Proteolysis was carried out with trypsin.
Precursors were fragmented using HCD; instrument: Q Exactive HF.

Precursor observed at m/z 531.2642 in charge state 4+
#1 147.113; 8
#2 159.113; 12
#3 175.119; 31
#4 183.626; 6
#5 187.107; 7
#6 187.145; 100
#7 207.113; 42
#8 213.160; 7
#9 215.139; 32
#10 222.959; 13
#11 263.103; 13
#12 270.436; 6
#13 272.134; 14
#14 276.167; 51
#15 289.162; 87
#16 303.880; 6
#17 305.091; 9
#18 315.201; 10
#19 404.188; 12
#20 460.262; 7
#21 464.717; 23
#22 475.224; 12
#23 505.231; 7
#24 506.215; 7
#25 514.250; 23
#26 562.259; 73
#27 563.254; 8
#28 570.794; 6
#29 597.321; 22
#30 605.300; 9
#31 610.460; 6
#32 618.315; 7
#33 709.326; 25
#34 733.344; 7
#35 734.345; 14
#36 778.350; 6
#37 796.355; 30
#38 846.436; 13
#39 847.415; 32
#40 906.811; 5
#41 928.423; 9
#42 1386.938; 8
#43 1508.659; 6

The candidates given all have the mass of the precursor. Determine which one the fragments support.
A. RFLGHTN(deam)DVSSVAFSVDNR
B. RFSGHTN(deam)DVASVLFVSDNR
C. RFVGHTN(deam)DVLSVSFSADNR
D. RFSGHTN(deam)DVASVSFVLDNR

RFVGHTN(deam)DVLSVSFSADNR, listed as C.

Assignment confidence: very likely
Peak identities: y1 (175.119); y2 (289.162); y3 (404.188); y4 (475.224); y5 (562.259); y6 (709.326); y7 (796.355); b4 (460.262); b5 (597.321); b8 (928.423); b8++ (464.717); b9++ (514.250); b10++ (570.794); y2-NH3 (272.134); y7-H2O (778.350); b11-H2O++ (605.300); SV-CO internal (159.113); SV internal (187.107); VL internal (213.160)